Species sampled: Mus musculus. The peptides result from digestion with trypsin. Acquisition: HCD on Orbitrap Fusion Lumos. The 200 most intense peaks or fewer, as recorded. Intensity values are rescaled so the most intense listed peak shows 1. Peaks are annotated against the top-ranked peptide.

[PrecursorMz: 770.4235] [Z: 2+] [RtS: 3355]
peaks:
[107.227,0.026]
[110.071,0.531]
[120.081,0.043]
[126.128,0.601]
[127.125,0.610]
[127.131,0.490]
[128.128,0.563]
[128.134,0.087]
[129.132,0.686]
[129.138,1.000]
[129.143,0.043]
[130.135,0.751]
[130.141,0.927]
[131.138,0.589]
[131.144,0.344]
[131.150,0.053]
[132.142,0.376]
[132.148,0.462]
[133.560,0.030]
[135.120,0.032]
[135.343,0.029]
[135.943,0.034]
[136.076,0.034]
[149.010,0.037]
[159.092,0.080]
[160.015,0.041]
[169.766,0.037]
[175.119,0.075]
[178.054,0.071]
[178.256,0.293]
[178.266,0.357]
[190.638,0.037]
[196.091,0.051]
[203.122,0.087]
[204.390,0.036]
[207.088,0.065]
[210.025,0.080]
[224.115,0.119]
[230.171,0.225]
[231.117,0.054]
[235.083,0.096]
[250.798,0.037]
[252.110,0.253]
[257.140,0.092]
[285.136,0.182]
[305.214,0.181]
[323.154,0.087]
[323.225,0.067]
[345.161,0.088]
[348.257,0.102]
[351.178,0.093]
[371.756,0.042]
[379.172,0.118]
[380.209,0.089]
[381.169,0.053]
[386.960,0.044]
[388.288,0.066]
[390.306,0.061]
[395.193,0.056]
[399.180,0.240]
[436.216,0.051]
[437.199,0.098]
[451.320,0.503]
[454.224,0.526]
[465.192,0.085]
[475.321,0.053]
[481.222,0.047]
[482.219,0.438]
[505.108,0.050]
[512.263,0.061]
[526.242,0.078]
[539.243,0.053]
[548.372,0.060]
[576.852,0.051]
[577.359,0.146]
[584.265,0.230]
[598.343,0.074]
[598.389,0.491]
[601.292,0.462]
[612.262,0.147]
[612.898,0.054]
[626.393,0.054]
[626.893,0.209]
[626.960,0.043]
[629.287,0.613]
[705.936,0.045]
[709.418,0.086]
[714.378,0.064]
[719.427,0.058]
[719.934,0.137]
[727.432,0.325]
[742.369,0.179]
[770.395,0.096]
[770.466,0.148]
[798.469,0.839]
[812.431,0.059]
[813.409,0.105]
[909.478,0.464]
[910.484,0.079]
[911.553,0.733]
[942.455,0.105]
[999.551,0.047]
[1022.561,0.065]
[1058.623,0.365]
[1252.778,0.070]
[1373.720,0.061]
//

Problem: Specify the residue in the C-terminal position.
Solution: Lysine, K.

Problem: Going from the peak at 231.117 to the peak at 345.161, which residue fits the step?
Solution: Between the peaks lies a gap of 114.044, matching asparagine (N), for which the residue mass is 114.043.

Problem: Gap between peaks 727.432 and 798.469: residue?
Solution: The two peaks differ by 71.037; this matches alanine (A), residue mass 71.037.

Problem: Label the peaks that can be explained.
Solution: 451.320 = y1+, 598.389 = y2+, 727.432 = y3+, 798.469 = y4+, 911.553 = y5+, 1058.623 = y6+, 598.343 = y7++, 231.117 = b2+, 345.161 = b3+, 482.219 = b4+, 629.287 = b5+, 742.369 = b6+, 813.409 = b7+, 942.455 = b8+, 709.418 = y3-H2O+, 465.192 = b4-NH3+, 612.262 = b5-NH3+, 203.122 = a2+, 454.224 = a4+, 601.292 = a5+, 714.378 = a6+, 224.115 = internal NH-CO, 252.110 = internal NH, 257.140 = internal HF-CO, 285.136 = internal HF, 351.178 = internal VNH, 399.180 = internal NHF, 512.263 = internal NHFI, 110.071 = imm(H), 120.081 = imm(F), 305.214 = cleaved tag, 126.128 = reporter ion, 127.125 = reporter ion, 127.131 = reporter ion, 128.128 = reporter ion, 128.134 = reporter ion, 129.132 = reporter ion, 129.138 = reporter ion, 129.143 = reporter ion, 130.135 = reporter ion, 130.141 = reporter ion, 131.138 = reporter ion, 131.144 = reporter ion, 131.150 = reporter ion, 132.142 = reporter ion, 132.148 = reporter ion

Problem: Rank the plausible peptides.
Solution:
1) MVNHFIAEFK[+304.2071] (confident, 99%)

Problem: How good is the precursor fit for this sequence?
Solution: The m/z calculates to 770.4193, so the error is +5.5 ppm.

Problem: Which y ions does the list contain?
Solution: y1, y2, y3, y4, y5, y6 and y7.